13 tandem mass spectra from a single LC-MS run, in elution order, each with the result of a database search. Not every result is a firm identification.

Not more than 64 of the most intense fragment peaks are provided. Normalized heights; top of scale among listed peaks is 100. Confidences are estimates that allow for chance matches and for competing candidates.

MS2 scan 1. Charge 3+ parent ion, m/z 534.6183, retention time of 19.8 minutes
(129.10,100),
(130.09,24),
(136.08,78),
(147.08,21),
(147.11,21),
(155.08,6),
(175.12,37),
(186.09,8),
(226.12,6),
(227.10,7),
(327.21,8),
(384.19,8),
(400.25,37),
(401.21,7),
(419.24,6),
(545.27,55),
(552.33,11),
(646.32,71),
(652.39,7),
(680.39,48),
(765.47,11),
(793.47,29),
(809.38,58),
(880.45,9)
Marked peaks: y1 +R 175.12 | y3 +PE 401.21 | y5 +GS 545.27 | y6 +T 646.32 | y7 +Y 809.38 | b3 +IGR 327.21 | b5 +PQ 552.33 | b6 +Q 680.39 | b7 +L 793.47 | y3-NH3 384.19 | a6 652.39 | a7 765.47 | int PQ 226.12 | int PE 227.10 | imm(Y) 136.08
Top candidate: IGRPQQLYTGSPER
Est. probability: 99%
Close rivals: n/a
Monoisotopic mass: 1600.8322 Da
Backbone bonds with an ion: 8 of 13
Precursor neutral mass: 1600.833 Da

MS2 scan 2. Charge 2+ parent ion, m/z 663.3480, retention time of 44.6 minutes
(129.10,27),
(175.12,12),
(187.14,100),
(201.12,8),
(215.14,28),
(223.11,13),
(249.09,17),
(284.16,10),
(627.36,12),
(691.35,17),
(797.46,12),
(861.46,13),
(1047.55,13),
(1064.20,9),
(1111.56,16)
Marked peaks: y1 +R 175.12 | y6 691.35 | y8 +AV 861.46 | y10 +SY 1111.56 | b2 +TL 215.14 | y6-CH4SO 627.36 | y8-CH4SO 797.46 | y10-CH4SO 1047.55 | b3-H2O 284.16 | a2 187.14 | int LS 201.12
Top candidate: TLSYAVNM[+15.9949]AALR
Est. probability: 85%
Close rivals: TLSYAVNM[+15.9949]AAIR, 5%
Mass alone cannot separate the I and L versions.
Monoisotopic mass: 1324.6809 Da
Backbone bonds with an ion: 4 of 11
Precursor neutral mass: 1324.681 Da

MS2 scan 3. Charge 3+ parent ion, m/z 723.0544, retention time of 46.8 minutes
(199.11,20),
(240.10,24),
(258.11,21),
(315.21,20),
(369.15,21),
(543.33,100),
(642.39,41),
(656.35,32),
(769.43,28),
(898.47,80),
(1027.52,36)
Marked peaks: y5 543.33 | y6 +V 642.39 | b6 656.35 | b7 +L 769.43 | b8 +E 898.47 | b9 +E 1027.52 | int PT 199.11 | int EQ-H2O 240.10 | int EQ 258.11
Top candidate: RAQAQTLEEQEQLVRPTIG
Est. probability: 90%
Close rivals: n/a
Monoisotopic mass: 2166.1393 Da
Backbone bonds with an ion: 6 of 18
Precursor neutral mass: 2166.141 Da

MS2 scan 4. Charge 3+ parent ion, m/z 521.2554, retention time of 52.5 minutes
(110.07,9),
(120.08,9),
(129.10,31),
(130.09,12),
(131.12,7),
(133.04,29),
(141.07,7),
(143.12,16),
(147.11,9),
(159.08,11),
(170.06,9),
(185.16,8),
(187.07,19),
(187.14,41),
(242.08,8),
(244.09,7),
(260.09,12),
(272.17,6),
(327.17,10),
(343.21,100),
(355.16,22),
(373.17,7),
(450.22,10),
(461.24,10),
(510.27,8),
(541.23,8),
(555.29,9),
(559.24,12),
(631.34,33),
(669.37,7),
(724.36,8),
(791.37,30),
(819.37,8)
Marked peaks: y1 +K 147.11 | y4 +DQA 461.24 | y6 +GI 631.34 | y7 +C[+57.0215] 791.37 | b2 +AD 187.07 | b6 559.24 | y1-H2O 129.10 | y1-NH3 130.09 | b6-H2O 541.23 | a2 159.08 | imm(C(cam)) 133.04
Top candidate: ADEGSVVIC[+57.0215]GIDQAK
Est. probability: 90%
Close rivals: n/a
Monoisotopic mass: 1560.7454 Da
Backbone bonds with an ion: 6 of 14
Precursor neutral mass: 1560.744 Da
Probable co-eluting peptide: DGSLLPDPRA, 2+, precursor 520.77. Ions: b3 260.09 | y3 343.21 | b4 373.17 | y5 555.29

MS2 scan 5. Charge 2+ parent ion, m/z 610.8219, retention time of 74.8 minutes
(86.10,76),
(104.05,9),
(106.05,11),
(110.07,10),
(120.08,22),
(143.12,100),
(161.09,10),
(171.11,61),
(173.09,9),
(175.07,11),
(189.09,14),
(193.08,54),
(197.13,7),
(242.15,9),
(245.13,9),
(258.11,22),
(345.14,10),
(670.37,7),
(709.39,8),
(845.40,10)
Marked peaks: y1 +S 106.05 | y2 +S 193.08 | b2 +GI 171.11 | b3 +A 242.15 | y2-H2O 175.07 | b8-H2O 709.39 | a2 143.12 | int ST-CO 161.09 | int AT 173.09 | int ST 189.09 | int ATGD 345.14 | imm(L/I) 86.10
Top candidate: GIATGDLVLSTSS
Est. probability: 90%
Close rivals: n/a
Monoisotopic mass: 1219.6296 Da
Backbone bonds with an ion: 4 of 12
Precursor neutral mass: 1219.629 Da

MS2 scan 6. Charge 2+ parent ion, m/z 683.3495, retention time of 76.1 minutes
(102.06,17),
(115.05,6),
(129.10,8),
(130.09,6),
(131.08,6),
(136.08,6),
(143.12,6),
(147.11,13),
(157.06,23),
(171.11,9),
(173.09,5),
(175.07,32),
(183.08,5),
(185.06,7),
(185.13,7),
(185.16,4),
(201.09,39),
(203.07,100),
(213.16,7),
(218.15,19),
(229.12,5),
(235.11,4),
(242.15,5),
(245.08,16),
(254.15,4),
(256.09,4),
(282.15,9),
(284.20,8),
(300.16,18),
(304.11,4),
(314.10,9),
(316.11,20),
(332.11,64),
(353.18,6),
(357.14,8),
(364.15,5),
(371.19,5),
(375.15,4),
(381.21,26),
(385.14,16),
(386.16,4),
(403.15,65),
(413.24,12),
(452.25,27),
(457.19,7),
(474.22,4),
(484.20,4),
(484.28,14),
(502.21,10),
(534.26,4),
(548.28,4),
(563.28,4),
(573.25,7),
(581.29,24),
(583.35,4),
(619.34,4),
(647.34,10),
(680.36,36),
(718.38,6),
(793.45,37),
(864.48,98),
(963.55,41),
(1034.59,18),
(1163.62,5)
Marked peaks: y1 +K 147.11 | y2 +A 218.15 | y3 +Y 381.21 | y4 +A 452.25 | y5 +E 581.29 | y6 +V 680.36 | y7 +L 793.45 | y8 +A 864.48 | y9 +V 963.55 | y10 +A 1034.59 | y11 +E 1163.62 | b2 +SD 203.07 | b3 +E 332.11 | b4 +A 403.15 | b5 +V 502.21 | b6 +A 573.25 | y1-H2O 129.10 | y1-NH3 130.09 | y5-H2O 563.28 | b2-H2O 185.06 | b3-H2O 314.10 | b4-H2O 385.14 | b5-H2O 484.20 | a2 175.07 | a3 304.11 | a4 375.15 | a5 474.22 | int AV-CO 143.12 | int AV 171.11 | int EA-CO 173.09 | int EA-H2O 183.08 | int AL 185.13 | int LV-CO 185.16 | int EA 201.09 | int LV 213.16 | int VE 229.12 | int AY 235.11 | int AVA 242.15 | int DE 245.08 | int EAV-H2O 282.15 | int VAL 284.20 | int EAV 300.16 | int DEA 316.11 | int EAY 364.15 | int EAVA 371.19 | int ALVE 413.24 | imm(E) 102.06 | imm(Y) 136.08
Top candidate: SDEAVALVEAYAK
Est. probability: 99%
Close rivals: n/a
Monoisotopic mass: 1364.6824 Da
Backbone bonds with an ion: 11 of 12
Precursor neutral mass: 1364.684 Da

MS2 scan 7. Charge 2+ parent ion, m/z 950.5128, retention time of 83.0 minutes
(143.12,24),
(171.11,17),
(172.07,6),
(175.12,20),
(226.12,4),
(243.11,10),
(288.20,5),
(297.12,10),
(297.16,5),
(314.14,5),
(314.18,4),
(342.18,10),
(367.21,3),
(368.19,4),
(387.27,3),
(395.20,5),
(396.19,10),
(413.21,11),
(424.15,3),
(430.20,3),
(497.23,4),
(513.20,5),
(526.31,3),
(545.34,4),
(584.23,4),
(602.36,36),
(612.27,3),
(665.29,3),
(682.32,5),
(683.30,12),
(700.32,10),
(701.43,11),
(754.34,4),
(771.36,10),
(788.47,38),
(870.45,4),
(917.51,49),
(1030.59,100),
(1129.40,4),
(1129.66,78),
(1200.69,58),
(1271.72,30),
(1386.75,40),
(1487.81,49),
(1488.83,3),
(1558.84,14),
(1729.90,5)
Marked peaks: y1 +R 175.12 | y2 +L 288.20 | y3 +V 387.27 | y5 +GT 545.34 | y6 +G 602.36 | y7 +V 701.43 | y8 +S 788.47 | y9 +E 917.51 | y10 +L 1030.59 | y11 +V 1129.66 | y12 +A 1200.69 | y13 +A 1271.72 | y14 +D 1386.75 | y15 +T 1487.81 | y16 +A 1558.84 | y18 +GN 1729.90 | b2 +AV 171.11 | b4 +GN 342.18 | b5 +A 413.21 | b8 +TDA 700.32 | b9 +A 771.36 | b5-H2O 395.20 | b5-NH3 396.19 | b6-NH3 497.23 | b7-NH3 612.27 | b8-H2O 682.32 | b8-NH3 683.30 | b9-NH3 754.34 | a2 143.12 | a4 314.18 | int GN 172.07 | int GNA 243.11
Top candidate: AVGNATDAAVLESVGGTVLR
Est. probability: 99%
Close rivals: n/a
Monoisotopic mass: 1899.0062 Da
Backbone bonds with an ion: 16 of 19
Precursor neutral mass: 1899.011 Da

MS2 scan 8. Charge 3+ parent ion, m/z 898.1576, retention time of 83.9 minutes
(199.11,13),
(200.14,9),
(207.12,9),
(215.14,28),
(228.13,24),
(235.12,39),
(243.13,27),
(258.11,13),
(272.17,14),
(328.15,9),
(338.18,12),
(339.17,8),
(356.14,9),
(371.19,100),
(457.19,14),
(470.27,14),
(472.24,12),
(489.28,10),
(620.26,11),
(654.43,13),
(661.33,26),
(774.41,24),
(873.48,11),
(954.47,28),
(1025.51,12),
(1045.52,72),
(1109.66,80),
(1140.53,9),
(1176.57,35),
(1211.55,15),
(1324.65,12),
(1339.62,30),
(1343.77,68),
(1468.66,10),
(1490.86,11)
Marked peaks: y6 654.43 | y11 1109.66 | y13 +PH 1343.77 | y14 +F 1490.86 | b2 +IE 243.13 | b3 +Q 371.19 | b4 +V 470.27 | a2 215.14 | int QV-CO 200.14 | int PH-CO 207.12 | int QV 228.13 | int PH 235.12 | int EQ 258.11
Top candidate: IEQVYGQAVDVFPHPTTGVPLVVAR
Est. probability: 90%
Close rivals: n/a
Monoisotopic mass: 2691.4384 Da
Backbone bonds with an ion: 7 of 24
Precursor neutral mass: 2691.451 Da
Probable co-eluting peptide: TPEEYMGDVIGDLNSR, 2+, precursor 898.41. Ions: b2 199.11 | b3 328.15 | y4 489.28 | b5 620.26 | y6 661.33 | y7 774.41 | y8 873.48 | y10 1045.52 | y11 1176.57

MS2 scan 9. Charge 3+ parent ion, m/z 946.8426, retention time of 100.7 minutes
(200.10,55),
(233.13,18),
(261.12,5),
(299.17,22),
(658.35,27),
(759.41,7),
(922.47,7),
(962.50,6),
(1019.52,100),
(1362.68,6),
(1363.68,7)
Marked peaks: y6 658.35 | y7 +T 759.41 | y8 +Y 922.47 | y9 +P 1019.52 | b2 +AQ 200.10 | b3 +V 299.17 | int PY-CO 233.13 | int PY 261.12
Top candidate: AQVVAYLIHSPALLDDLPYTPEGVTR
Est. probability: 60%
Close rivals: n/a
Precursor neutral mass: 2837.506 Da

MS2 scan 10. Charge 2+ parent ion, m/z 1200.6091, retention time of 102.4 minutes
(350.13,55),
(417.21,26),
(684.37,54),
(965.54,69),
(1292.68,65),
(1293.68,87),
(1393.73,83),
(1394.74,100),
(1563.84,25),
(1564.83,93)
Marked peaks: y6 684.37 | y9 +PAI 965.54 | y12 +PTE 1292.68 | y13 +T 1393.73 | y15 +GI 1563.84 | b3 +EGY 350.13 | y12 isotope 1293.68 | y13 isotope 1394.74
Top candidate: EGYIC[+57.0215]TIGITPTEPAIGFGYIK
Est. probability: 90%
Close rivals: n/a
Monoisotopic mass: 2399.2083 Da
Backbone bonds with an ion: 6 of 21
Precursor neutral mass: 2399.204 Da

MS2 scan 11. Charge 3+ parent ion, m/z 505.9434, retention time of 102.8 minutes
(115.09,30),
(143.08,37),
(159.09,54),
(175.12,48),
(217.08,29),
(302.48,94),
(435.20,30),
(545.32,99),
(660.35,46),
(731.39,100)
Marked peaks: y1 +R 175.12 | y4 +WIA 545.32 | y5 +D 660.35 | y6 +A 731.39 | b2 +AA 143.08 | a2 115.09 | int DT 217.08 | imm(W) 159.09
Top candidate: AAVDTTLLADWIAR
Est. probability: 90%
Close rivals: n/a
Monoisotopic mass: 1514.8093 Da
Backbone bonds with an ion: 5 of 13
Precursor neutral mass: 1514.808 Da

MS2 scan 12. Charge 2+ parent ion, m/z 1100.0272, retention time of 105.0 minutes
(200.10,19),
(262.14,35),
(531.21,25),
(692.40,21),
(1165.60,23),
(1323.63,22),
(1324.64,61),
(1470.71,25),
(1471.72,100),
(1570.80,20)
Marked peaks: y2 +DK 262.14 | y6 692.40 | y11 1165.60 | y13 +GT 1323.63 | y14 +F 1470.71 | int GAA 200.10
Top candidate: VDTDGAAVFGTGDDSVFALVDK
Est. probability: 60%
Close rivals: n/a
Precursor neutral mass: 2198.040 Da

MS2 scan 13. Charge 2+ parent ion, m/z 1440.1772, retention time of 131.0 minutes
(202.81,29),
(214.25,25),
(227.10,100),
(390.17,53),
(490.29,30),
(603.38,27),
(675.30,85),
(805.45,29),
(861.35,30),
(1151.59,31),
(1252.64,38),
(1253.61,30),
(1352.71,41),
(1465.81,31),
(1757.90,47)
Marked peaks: y4 490.29 | y5 +L 603.38 | y7 +AM 805.45 | y11 1151.59 | y12 +T 1252.64 | int PEY 390.17 | int PEYGLD 675.30
Top candidate: MMPEYGLDGEYELVTSSTAAMLTELK
Est. probability: 60%
Close rivals: n/a
Precursor neutral mass: 2878.340 Da

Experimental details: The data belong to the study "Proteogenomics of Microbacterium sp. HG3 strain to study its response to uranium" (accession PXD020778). Organism: Microbacterium sp. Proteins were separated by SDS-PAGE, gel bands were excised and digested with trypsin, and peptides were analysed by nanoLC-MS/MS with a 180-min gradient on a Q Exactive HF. Sample details: strain: HG3. Proteins were cut into peptides with trypsin. Data acquired on Q Exactive HF.